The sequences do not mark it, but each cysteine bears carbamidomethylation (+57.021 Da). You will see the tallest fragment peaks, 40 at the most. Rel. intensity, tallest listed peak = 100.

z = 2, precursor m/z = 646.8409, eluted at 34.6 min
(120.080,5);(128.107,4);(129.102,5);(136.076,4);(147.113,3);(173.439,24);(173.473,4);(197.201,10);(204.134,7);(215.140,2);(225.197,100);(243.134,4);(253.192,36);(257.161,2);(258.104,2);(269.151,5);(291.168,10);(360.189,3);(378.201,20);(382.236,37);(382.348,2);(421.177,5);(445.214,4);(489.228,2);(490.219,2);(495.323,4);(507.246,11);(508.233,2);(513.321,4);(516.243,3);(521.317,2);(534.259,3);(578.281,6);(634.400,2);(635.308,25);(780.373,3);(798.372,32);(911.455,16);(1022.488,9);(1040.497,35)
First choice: [Delta:H(2)C(2)]-IIEIYGAESSGK
Estimated probability: 0.85
Modifications: an acetaldehyde adduct on the N-terminus
Theoretical neutral mass: 1291.6660 Da
Cleavages seen: 10 of 11
From protein: Protein RecA (recA, Q8RFY0)
Residues: 75-86
Stretches of unproven order: I1-I2
Peak identities: 129.102 is y1-H2O, 136.076 is Imm-Y, 147.113 is y1, 204.134 is y2, 215.140 is internal IE-CO, 225.197 is a2, 243.134 is internal IE, 253.192 is b2, 291.168 is y3, 360.189 is y4-H2O, 378.201 is y4, 382.236 is b3, 421.177 is internal YGAE, 489.228 is y5-H2O, 490.219 is y5-NH3, 495.323 is b4, 507.246 is y5, 578.281 is y6, 635.308 is y7, 798.372 is y8, 911.455 is y9, 1022.488 is y10-H2O, 1040.497 is y10

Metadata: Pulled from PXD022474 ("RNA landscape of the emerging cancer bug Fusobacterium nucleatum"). Sample source (organism): Fusobacterium nucleatum subsp. nucleatum ATCC 23726. The sample: strain: ATCC 23726. Peptides were generated by digestion with trypsin. The instrument was Orbitrap Fusion, and the fragmentation method was HCD.